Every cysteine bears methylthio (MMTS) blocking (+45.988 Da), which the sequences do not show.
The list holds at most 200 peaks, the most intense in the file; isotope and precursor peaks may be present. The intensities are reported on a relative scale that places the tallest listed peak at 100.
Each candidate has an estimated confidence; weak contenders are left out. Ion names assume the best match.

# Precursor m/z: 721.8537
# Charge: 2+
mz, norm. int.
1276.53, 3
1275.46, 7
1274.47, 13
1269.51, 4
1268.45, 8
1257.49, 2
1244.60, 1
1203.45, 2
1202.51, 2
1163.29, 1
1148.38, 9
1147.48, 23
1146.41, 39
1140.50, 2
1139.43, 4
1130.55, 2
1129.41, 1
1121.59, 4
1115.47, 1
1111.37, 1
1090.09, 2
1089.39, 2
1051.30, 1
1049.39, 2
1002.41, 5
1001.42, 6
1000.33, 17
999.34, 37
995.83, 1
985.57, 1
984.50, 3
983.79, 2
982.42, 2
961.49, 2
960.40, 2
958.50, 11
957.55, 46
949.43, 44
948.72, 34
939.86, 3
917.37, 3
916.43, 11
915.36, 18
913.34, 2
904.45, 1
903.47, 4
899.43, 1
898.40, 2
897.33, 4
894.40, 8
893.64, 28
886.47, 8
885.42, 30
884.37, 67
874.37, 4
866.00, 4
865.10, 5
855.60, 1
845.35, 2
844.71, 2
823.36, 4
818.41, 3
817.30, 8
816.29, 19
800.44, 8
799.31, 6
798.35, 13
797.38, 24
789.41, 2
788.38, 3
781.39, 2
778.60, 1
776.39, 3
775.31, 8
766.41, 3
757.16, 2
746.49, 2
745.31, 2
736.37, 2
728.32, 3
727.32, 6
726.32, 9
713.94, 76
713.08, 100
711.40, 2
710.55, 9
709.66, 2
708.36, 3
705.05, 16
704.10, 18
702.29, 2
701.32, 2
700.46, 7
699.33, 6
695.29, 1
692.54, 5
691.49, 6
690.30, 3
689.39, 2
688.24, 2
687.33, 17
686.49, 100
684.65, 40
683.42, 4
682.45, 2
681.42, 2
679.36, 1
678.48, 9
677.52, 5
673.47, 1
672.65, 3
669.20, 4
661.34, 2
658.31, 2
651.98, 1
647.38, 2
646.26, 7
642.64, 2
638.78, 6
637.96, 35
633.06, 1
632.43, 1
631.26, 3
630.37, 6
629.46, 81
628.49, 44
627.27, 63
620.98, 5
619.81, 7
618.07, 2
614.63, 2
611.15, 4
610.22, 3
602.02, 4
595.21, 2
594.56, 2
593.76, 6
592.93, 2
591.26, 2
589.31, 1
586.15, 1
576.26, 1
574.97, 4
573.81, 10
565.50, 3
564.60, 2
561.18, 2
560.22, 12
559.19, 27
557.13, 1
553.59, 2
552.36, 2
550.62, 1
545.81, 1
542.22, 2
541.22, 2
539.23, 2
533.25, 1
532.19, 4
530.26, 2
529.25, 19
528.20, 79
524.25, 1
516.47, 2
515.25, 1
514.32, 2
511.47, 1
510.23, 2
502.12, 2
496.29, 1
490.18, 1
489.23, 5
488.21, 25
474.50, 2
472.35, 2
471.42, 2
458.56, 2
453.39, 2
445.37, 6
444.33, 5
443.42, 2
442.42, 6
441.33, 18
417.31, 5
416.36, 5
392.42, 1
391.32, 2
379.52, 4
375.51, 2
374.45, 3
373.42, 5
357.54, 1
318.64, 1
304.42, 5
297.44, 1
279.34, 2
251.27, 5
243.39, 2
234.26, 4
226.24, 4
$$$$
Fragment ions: 441.33 = y3 +HER, 528.20 = y4 +S, 627.27 = y5 +V, 726.32 = y6 +V, 797.38 = y7 +A, 884.37 = y8 +S, 999.34 = y9 +D, 1146.41 = y10 +F, 573.81 = y10²⁺, 1274.47 = y11 +Q, 637.96 = y11²⁺, 686.49 = y12²⁺ +P, 559.19 = b5, 646.26 = b6 +S, 816.29 = b8 +AV, 915.36 = b9 +V, 1139.43 = b11 +SH, 1268.45 = b12 +E, 610.22 = y5-NH3, 708.36 = y6-H2O, 1257.49 = y11-NH3, 541.22 = b5-H2O, 542.22 = b5-NH3, 699.33 = b7-H2O, 984.50 = b10-H2O, 713.08 = prec-H2O²⁺, 442.42 = y3 13C, 529.25 = y4 13C, 560.22 = b5 13C, 647.38 = b6 13C, 727.32 = y6 13C, 817.30 = b8 13C, 885.42 = y8 13C, 916.43 = b9 13C, 985.57 = b10-H2O 13C, 1000.33 = y9 13C, 1140.50 = b11 13C, 1147.48 = y10 13C, 1269.51 = b12 13C, 1275.46 = y11 13C
Proposed sequence: APQFDSAVVSHER
Assignment confidence: almost certain
Formula: C62H95N19O21; Precursor error: -1.5 ppm; Share of listed intensity explained: 48%; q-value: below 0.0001; Protein: Uncharacterized protein (BEMITA_LOCUS13044, A0A9P0AKI9); Organism: Bemisia tabaci; Stretches of unproven order: none

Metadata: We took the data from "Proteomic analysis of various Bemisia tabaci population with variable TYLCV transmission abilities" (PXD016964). Sample source (organism): Bemisia tabaci. Sample conditions: material: whole adult insects; medium: cotton seedlings. Cleavage enzyme: trypsin. The experiment used LTQ Orbitrap Velos as its mass spectrometer. MS2 resolution: low (0.5 m/z tolerance).